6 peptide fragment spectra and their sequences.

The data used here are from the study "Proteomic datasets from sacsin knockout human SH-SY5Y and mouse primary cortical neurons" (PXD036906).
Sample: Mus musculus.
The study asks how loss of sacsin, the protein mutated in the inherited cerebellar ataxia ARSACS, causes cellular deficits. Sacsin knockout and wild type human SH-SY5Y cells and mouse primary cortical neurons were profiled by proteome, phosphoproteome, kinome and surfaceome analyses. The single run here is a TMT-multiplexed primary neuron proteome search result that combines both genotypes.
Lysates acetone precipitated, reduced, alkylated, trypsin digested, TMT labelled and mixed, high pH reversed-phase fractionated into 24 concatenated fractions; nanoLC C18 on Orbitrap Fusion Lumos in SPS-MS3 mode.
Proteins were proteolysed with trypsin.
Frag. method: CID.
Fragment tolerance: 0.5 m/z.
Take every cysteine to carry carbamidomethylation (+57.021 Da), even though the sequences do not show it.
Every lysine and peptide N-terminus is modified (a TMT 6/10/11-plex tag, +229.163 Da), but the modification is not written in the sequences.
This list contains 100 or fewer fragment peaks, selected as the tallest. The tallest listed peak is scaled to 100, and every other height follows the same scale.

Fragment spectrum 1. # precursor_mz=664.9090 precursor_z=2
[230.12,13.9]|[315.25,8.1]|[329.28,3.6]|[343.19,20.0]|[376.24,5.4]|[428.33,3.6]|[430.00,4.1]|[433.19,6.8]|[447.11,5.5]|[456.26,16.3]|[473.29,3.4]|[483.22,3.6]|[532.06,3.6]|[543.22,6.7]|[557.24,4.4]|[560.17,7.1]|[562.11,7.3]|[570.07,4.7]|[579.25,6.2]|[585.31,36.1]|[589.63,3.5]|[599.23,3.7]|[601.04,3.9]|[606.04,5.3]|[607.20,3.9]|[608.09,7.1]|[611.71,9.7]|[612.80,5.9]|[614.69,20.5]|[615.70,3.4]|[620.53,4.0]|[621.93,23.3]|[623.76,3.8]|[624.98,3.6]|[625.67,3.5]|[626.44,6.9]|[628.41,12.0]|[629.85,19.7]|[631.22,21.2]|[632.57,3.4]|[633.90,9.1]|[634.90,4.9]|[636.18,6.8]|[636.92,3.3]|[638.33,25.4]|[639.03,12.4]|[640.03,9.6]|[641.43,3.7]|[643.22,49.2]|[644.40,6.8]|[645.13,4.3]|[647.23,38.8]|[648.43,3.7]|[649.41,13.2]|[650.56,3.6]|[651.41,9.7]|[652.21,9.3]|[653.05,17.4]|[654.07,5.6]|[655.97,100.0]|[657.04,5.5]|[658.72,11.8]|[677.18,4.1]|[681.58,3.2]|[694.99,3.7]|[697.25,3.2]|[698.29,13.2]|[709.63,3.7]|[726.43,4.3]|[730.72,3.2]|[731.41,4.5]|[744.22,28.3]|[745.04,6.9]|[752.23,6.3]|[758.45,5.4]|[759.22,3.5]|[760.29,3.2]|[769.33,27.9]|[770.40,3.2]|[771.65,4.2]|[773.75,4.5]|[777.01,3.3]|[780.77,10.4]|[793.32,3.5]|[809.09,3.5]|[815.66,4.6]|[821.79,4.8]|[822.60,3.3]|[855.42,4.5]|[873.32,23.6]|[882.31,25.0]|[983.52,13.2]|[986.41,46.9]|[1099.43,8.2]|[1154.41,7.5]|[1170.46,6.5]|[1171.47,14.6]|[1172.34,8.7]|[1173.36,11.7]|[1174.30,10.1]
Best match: LLELALTGNR
Match probability: 99%
Elemental formula: C56[13C]4H106N15[15N]O17
Peak labels:
655.97,p-H2O²⁺
986.41,y9
585.31,b3
744.22,y7
769.33,b5
882.31,b6
873.32,y8
631.22,y6
343.19,b1
456.26,b2
698.29,b4
983.52,b7
315.25,a1
560.17,y5
745.04,y7+i
543.22,y5-NH3
447.11,y4
855.42,y8-H2O
557.24,a3
770.40,b5+i

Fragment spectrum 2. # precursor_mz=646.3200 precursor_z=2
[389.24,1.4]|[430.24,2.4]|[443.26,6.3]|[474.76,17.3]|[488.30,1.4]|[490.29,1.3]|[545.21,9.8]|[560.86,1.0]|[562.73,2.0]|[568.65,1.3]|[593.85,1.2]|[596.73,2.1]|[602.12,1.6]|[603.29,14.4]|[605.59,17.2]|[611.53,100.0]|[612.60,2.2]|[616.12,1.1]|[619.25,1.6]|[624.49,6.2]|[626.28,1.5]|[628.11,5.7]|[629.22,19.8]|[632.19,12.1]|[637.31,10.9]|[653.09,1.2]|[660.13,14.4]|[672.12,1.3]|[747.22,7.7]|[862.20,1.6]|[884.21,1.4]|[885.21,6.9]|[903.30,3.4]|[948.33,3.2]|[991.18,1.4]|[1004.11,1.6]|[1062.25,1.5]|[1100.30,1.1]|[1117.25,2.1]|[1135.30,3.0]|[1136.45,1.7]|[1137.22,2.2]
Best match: AEDDNETLR
Match probability: 99%
Elemental formula: C49[13C]4H87N14[15N]O22
Peak labels:
660.13,b4
632.19,y5
637.31,p-H2O²⁺
545.21,b3
747.22,y6
885.21,b6-H2O
903.30,b6
430.24,b2
1117.25,b8

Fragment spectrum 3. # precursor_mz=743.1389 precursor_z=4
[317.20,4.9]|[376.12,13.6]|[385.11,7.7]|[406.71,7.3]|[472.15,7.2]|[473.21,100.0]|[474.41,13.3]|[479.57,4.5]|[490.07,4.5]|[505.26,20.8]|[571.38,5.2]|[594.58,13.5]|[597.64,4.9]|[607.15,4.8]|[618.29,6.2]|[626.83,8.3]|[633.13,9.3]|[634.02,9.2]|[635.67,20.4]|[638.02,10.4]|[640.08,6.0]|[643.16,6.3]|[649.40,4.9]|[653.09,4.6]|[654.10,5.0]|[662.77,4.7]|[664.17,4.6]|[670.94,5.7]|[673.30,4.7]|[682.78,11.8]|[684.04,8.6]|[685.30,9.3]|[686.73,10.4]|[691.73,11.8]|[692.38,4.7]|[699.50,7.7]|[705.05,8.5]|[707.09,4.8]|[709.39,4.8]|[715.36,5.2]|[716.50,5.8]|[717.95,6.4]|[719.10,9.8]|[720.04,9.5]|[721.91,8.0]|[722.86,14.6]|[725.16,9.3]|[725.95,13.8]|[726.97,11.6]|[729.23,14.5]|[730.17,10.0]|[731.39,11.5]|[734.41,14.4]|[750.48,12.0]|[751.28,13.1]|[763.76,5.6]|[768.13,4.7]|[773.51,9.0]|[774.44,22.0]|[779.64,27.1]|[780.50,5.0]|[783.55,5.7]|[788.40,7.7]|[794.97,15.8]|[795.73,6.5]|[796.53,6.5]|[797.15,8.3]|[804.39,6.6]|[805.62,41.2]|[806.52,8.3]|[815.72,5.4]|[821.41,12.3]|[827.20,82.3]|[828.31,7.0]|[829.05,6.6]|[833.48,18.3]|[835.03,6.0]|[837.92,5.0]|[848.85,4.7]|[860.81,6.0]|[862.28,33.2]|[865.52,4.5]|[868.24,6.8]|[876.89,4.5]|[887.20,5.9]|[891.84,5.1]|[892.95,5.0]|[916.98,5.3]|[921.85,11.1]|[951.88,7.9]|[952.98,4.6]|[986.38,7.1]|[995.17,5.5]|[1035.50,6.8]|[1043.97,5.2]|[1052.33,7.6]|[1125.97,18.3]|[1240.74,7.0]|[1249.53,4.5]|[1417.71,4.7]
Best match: LIDLPEDYSSLINQASNFSCPK
Match probability: 90%
Elemental formula: C126[13C]8H211N29[15N]2O42S
Peak labels:
473.21,y2
1125.97,b18²⁺
794.97,b12²⁺
376.12,y1
633.13,y3
804.39,y12²⁺
571.38,b3

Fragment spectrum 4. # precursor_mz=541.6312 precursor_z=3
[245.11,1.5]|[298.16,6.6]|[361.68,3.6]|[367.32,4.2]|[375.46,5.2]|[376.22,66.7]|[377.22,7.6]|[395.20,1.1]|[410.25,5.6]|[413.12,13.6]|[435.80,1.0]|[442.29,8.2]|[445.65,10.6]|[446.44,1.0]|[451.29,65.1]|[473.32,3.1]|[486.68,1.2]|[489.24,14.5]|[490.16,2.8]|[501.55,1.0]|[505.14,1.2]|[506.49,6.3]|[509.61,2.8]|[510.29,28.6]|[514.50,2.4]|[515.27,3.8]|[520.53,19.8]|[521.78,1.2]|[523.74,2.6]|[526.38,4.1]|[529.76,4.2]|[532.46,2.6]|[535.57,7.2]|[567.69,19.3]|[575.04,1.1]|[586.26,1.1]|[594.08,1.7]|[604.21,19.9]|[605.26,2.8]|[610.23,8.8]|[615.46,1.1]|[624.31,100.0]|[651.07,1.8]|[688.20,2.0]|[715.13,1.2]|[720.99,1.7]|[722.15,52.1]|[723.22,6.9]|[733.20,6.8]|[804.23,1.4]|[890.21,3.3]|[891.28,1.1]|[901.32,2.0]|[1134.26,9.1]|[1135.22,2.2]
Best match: NSYGAPAEDIK
Match probability: 99%
Elemental formula: C66[13C]8H117N15[15N]2O23
Peak labels:
624.31,b10²⁺
376.22,y1
451.29,y6²⁺
722.15,b5
510.29,b8²⁺
604.21,y3
567.69,b9²⁺
489.24,y2
413.12,b2-H2O
445.65,b7²⁺
1134.26,b9
442.29,y6-H2O²⁺
377.22,y1+i
535.57,p-H2O³⁺
723.22,b5+i
733.20,y4
410.25,b6²⁺
367.32,y4²⁺
515.27,y8²⁺
361.68,b5²⁺
890.21,b7
490.16,y2+i
605.26,y3+i
1135.22,b9+i
901.32,y6
891.28,b7+i

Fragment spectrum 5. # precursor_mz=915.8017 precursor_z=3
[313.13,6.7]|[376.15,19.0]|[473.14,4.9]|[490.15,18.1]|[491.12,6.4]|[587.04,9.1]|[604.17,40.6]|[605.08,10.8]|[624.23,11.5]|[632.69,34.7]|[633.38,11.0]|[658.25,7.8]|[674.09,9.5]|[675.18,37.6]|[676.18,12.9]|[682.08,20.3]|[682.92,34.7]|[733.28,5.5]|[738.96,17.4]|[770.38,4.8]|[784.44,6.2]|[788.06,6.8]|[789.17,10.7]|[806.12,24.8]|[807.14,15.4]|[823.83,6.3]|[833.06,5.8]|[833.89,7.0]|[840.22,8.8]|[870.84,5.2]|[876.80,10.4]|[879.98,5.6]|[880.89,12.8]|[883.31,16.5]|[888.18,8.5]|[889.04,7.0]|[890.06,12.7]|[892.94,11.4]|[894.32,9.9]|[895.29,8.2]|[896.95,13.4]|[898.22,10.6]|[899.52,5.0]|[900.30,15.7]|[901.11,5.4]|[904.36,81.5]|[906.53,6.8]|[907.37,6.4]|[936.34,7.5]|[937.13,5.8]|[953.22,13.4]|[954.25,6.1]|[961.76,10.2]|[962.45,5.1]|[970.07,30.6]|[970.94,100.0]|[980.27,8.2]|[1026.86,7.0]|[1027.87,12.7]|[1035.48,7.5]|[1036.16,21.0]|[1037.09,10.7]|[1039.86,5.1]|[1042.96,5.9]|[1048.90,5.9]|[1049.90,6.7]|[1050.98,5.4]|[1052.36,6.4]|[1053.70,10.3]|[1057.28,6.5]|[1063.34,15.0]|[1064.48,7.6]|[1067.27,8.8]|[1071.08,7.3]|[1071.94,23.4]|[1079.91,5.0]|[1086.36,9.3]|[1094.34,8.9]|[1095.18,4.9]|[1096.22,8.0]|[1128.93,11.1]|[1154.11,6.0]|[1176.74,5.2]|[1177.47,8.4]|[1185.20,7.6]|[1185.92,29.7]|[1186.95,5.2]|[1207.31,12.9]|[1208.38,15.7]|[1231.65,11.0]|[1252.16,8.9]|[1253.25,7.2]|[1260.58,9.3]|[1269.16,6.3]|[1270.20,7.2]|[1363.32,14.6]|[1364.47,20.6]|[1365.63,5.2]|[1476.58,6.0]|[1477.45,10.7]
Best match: CLGSWFNLGVLDSNFMANNK
Match probability: 99%
Elemental formula: C117[13C]8H191N29[15N]2O34S2
Peak labels:
970.94,b15²⁺
604.17,y3
675.18,y4
632.69,b9²⁺
806.12,y5
1036.16,b16²⁺
682.08,b10²⁺
376.15,y1
490.15,y2
738.96,b11²⁺
883.31,y14²⁺
807.14,y5+i
1363.32,b10
953.22,y6
896.95,b14²⁺
1207.31,b8
676.18,y4+i
605.08,y3+i
789.17,y5-NH3
587.04,y3-NH3
1094.34,b7
1067.27,y7
840.22,b13²⁺
980.27,b6
936.34,y6-NH3
1026.86,b16-H2O²⁺
1049.90,y16²⁺
491.12,y2+i
954.25,y6+i
1476.58,b11
833.06,b5
1095.18,b7+i
473.14,y2-NH3

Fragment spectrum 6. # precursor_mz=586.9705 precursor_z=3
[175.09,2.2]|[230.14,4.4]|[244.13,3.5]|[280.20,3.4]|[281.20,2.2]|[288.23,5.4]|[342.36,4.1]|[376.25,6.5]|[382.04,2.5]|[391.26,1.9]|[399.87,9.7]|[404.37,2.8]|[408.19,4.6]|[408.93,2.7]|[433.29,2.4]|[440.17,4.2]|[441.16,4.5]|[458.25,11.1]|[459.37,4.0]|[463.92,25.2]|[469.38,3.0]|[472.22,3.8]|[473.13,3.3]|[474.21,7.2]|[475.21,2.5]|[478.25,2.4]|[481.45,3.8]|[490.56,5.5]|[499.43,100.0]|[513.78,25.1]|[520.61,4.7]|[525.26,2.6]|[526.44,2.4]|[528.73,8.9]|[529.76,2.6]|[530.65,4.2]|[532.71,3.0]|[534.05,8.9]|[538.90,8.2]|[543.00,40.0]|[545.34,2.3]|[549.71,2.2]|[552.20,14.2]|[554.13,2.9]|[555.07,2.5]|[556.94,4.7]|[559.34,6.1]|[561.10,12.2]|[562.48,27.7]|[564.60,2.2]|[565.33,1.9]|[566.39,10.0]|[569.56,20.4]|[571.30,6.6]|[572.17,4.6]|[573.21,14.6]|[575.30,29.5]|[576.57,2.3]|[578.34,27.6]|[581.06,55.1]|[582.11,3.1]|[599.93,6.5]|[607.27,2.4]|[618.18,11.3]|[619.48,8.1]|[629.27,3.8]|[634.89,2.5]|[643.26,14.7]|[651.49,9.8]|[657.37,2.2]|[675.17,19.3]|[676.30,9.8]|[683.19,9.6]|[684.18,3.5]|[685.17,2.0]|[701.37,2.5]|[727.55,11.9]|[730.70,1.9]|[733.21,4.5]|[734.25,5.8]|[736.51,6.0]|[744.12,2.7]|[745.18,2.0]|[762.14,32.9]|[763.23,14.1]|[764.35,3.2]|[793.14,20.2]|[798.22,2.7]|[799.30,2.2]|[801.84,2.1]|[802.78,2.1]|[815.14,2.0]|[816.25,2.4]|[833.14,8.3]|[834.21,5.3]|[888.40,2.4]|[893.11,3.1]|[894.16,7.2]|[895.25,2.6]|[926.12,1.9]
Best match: LDPQDQASGGSWIR
Match probability: 99%
Elemental formula: C73[13C]4H120N21[15N]O25
Peak labels:
499.43,b7²⁺
581.06,p-H2O³⁺
543.00,b8²⁺
762.14,y7
793.14,b13²⁺
675.17,y6
643.26,b11²⁺
763.23,y7+i
561.10,y4
618.18,y5
458.25,b2
651.49,y12²⁺
676.30,y6+i
683.19,b4
833.14,y8
538.90,y10²⁺
474.21,y3
834.21,y8+i
459.37,b2+i
684.18,b4+i
798.22,b5
475.21,y3+i